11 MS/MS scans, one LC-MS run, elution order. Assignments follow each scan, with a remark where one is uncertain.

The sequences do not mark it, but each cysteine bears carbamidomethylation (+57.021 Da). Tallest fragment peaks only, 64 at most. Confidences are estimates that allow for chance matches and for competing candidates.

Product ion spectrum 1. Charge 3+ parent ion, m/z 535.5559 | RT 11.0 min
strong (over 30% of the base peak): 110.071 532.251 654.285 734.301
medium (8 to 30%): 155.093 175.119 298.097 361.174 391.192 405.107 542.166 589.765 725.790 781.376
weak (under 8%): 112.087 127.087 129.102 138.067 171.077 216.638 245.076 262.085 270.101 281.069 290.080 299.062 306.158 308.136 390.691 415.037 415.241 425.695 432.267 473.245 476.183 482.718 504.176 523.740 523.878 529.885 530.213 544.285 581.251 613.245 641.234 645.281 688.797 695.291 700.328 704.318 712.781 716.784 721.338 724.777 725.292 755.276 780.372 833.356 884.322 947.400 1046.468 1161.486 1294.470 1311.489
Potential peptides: {"HCEDVNECETRR": "99%"}
Formula: C60H97N23O25S2
Theoretical neutral mass: 1603.6467 Da
Share of listed intensity explained: 78%
Bonds covered: 9 of 11
Order taken from the database: C8-E9, T10-R11
Peak labels: 734.301 y11^2, 110.071 imm H, 532.251 y8^2, 654.285 y10^2, 298.097 b2, 175.119 y1, 589.765 y9^2, 725.790 y11-NH3^2, 542.166 b4, 361.174 y5^2, 405.107 int CED, 947.400 y7-NH3, 216.638 y3^2, 704.318 y5-NH3, 645.281 y10-H2O^2, 725.292 y11-H2O^2, 482.718 y7^2, 529.885 prec-NH3^3, 415.241 y3-NH3, 641.234 b5, 290.080 int CE, 833.356 y6-NH3, 544.285 y4-NH3, 262.085 int CE-CO, 755.276 b6, 112.087 imm R-NH3, 270.101 a2, 425.695 y6^2, 884.322 b7, 1161.486 y9-NH3, 721.338 y5, 432.267 y3, 245.076 int ED, 581.251 y9-NH3^2, 523.740 y8-NH3^2, 1046.468 y8-NH3, 504.176 int CEDV

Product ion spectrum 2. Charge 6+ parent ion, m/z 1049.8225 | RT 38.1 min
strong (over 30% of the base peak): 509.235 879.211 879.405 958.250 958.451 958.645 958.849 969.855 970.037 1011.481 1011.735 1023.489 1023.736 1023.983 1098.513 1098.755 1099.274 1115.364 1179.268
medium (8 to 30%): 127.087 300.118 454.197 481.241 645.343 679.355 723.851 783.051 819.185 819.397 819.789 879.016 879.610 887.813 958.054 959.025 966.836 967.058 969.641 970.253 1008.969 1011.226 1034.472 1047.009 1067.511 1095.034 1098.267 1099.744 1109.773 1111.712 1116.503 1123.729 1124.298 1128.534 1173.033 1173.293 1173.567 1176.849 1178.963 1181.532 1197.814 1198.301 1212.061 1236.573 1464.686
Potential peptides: no peptide assigned

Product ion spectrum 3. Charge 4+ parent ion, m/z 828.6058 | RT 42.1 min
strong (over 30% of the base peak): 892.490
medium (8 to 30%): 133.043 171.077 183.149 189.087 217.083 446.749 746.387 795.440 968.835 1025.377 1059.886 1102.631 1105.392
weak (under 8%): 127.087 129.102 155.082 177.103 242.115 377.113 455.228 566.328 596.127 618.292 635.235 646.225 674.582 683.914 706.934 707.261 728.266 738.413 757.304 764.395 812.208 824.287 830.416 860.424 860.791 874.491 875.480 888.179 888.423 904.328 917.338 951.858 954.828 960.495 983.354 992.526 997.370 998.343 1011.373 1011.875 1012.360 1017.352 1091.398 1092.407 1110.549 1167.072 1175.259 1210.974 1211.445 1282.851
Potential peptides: {"SECCCDGGRGWGHQCELCPLPGTAQYKK": "90%"}
Formula: C135H207N43O45S5
Theoretical neutral mass: 3310.3835 Da
Share of listed intensity explained: 62%
Bonds covered: 12 of 27
Order taken from the database: S1-E2, C4-D6, G7-Q14, P19-L20, T23-A24, Q25-K28
Peak labels: 892.490 y8, 1105.392 b18^2, 446.749 y8^2, 1025.377 b17^2, 133.043 imm C(cam), 189.087 a2, 968.835 b16^2, 795.440 y7, 1102.631 y10, 217.083 b2, 618.292 int PGTAQY, 127.087 int PG-CO, 155.082 int PG, 455.228 int PGTAQ, 377.113 b3, 888.423 y15-NH3^2, 129.102 y1-H2O, 812.208 b6, 738.413 y6, 824.287 b14^2, 874.491 y8-H2O, 646.225 b16^3, 596.127 int CCCD, 683.914 b17^3, 904.328 b15^2, 566.328 y4

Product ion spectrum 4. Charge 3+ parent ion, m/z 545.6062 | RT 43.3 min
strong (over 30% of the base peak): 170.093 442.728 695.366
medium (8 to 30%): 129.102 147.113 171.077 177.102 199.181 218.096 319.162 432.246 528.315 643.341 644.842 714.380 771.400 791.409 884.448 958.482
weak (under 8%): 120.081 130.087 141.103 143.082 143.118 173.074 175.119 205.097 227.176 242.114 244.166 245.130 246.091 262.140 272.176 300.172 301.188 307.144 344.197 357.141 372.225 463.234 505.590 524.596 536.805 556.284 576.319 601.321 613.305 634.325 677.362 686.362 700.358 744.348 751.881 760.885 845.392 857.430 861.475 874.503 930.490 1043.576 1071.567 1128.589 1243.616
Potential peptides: no peptide assigned

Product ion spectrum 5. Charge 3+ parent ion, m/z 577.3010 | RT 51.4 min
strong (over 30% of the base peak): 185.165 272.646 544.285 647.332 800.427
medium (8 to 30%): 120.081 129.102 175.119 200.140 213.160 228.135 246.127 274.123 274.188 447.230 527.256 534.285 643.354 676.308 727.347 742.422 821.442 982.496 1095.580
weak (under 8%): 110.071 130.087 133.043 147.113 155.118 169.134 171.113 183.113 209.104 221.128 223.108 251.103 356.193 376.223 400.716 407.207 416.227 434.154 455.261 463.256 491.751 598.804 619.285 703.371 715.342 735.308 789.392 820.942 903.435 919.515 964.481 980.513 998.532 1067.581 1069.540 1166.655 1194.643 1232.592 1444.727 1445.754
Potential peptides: {"NIQVYNPTPNSLDVR": "99%"}
Formula: C75H120N22O25
Theoretical neutral mass: 1728.8795 Da
Share of listed intensity explained: 21%
Bonds covered: 8 of 14
Order taken from the database: N1-I2, Y5-N6, P7-T8, N10-D13
Peak labels: 800.427 y7, 200.140 a2, 274.188 y2, 175.119 y1, 228.135 b2, 356.193 b3, 998.532 y9, 455.261 b4, 980.513 y9-H2O, 400.716 y7^2, 715.342 b6-NH3, 703.371 y6

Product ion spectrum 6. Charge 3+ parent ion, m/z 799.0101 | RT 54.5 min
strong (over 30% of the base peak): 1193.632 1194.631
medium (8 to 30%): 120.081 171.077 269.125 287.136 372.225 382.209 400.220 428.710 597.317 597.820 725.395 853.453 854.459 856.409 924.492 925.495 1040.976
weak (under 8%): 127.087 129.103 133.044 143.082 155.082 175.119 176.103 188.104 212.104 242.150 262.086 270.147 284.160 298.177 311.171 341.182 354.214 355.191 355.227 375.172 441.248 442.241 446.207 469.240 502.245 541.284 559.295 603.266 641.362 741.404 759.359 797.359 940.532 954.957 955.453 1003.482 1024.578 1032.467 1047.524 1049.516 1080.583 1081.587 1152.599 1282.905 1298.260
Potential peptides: {"GVTCEDVNECEVFPGVCPNGR": "90%"}
Formula: C97H151N29O36S3
Theoretical neutral mass: 2394.0039 Da
Share of listed intensity explained: 15%
Bonds covered: 5 of 20
Order taken from the database: G1-V12, G15-V16, C17-G20
Peak labels: 856.409 y8, 428.710 y8^2, 120.081 imm F, 1003.482 y9, 759.359 y7, 129.103 a2, 603.266 y5, 175.119 y1, 133.044 imm C(cam), 502.245 y9^2

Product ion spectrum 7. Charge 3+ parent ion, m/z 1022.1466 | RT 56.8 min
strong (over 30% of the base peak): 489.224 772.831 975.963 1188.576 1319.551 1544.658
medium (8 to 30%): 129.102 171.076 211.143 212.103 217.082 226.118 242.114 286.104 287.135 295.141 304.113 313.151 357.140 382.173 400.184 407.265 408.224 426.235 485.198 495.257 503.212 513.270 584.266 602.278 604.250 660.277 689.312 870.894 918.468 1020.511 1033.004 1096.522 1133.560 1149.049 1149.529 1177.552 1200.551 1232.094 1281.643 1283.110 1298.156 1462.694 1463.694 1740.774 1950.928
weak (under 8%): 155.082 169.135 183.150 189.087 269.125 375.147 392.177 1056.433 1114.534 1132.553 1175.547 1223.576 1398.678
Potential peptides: unassigned

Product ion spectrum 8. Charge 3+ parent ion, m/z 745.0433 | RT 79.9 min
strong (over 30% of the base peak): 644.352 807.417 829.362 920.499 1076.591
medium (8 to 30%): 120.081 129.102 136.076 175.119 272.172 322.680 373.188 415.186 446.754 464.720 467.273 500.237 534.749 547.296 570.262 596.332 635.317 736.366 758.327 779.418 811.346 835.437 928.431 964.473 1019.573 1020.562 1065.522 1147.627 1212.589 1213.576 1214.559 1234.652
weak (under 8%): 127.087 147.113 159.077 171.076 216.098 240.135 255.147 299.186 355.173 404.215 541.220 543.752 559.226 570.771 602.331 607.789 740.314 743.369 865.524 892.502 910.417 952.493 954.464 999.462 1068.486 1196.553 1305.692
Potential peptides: {"GAGGGMGAGAAAVASAGVIYPFQPR": "99%"}
Formula: C98H153N29O29S
Theoretical neutral mass: 2232.1110 Da
Share of listed intensity explained: 63%
Bonds covered: 14 of 24
Order taken from the database: G1-A8, G9-A11, F22-Q23
Peak labels: 807.417 y6, 644.352 y5, 920.499 y7, 1076.591 y9, 829.362 b12, 136.076 imm Y, 120.081 imm F, 322.680 y5^2, 928.431 b13, 272.172 y2, 758.327 b11, 1214.559 b17, 373.188 int PFQ, 175.119 y1, 1234.652 y11, 811.346 b12-H2O, 1147.627 y10, 547.296 y4, 1019.573 y8, 1068.486 b15-H2O, 1305.692 y12, 740.314 b11-H2O, 999.462 b14, 910.417 b13-H2O, 1196.553 b17-H2O, 541.220 b8-H2O, 255.147 y2-NH3, 404.215 y6^2, 159.077 int AS, 559.226 b8, 216.098 int SAG

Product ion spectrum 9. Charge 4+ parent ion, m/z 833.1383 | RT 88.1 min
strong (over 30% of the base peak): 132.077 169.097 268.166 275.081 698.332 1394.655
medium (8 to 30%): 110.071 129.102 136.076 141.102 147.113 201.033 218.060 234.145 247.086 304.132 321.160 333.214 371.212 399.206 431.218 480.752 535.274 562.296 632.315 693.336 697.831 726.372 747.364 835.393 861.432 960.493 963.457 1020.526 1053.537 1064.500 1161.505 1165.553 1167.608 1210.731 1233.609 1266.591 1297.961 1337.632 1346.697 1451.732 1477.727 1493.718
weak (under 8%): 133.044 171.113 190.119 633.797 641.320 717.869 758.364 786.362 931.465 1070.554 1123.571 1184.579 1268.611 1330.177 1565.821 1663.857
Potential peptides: none found

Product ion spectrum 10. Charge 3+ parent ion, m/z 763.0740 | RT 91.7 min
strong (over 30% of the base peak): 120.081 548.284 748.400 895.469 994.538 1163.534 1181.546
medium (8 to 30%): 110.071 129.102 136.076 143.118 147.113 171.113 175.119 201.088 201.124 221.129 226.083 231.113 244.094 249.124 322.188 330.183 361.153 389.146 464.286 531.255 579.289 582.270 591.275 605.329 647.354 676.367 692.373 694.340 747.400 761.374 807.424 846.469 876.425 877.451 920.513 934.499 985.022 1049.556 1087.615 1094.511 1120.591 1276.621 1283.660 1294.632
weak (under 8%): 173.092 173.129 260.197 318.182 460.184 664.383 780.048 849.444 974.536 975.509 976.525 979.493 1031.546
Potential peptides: none found
Several fragments fit a peptide of similar m/z: VAFTGSTEVGHLIQVAAGSSNLK/3 at m/z 762.74, with 147.113 y1, 171.113 b2, 260.197 y2, 318.182 b3, 605.329 y6, 676.367 y7, 747.400 y8, 846.469 y9, 1087.615 y11

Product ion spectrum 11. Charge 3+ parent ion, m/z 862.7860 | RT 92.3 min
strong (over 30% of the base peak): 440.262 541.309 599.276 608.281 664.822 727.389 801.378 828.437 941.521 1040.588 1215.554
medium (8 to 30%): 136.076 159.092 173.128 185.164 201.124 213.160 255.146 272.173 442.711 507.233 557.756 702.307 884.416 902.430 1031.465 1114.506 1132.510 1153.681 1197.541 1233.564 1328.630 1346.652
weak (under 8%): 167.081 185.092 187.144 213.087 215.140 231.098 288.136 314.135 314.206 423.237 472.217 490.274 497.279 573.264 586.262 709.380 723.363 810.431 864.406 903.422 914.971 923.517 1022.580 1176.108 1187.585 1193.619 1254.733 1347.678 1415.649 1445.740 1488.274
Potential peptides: {"SIPPYNTEVTETTIVITWTPAPR": "98%"}
Formula: C118H184N28O37
Theoretical neutral mass: 2585.3377 Da
Share of listed intensity explained: 58%
Bonds covered: 11 of 22
Order taken from the database: S1-I2, P3-E8, V9-T12, P20-A21, P22-R23
Peak labels: 828.437 y7, 941.521 y8, 727.389 y6, 440.262 y4, 1040.588 y9, 541.309 y5, 173.128 a2, 902.430 b8, 272.173 y2, 884.416 b8-H2O, 1153.681 y10, 702.307 int PPYNTE, 255.146 y2-NH3, 201.124 b2, 159.092 imm W, 136.076 imm Y, 213.160 int IV, 185.164 int IV-CO, 1193.619 y21^2, 923.517 y8-H2O, 810.431 y7-H2O, 314.206 int TIV, 215.140 int TI, 213.087 int TE-H2O, 423.237 y4-NH3, 472.217 int PPYN, 709.380 y6-H2O, 573.264 int PPYNT, 288.136 int TW, 1254.733 y11, 1022.580 y9-H2O, 231.098 int TE, 187.144 int TI-CO

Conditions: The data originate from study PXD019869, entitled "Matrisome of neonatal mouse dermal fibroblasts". The sample was prepared from Mus musculus. Experimental condition: material: extracellular matrix deposited by neonatal dermal fibroblasts; genotype: wild type; extract: decellularized matrix, urea solubilized, deglycosylated, Lys-C/trypsin digest. Protein cleavage by trypsin. Spectrometer: LTQ Orbitrap Velos.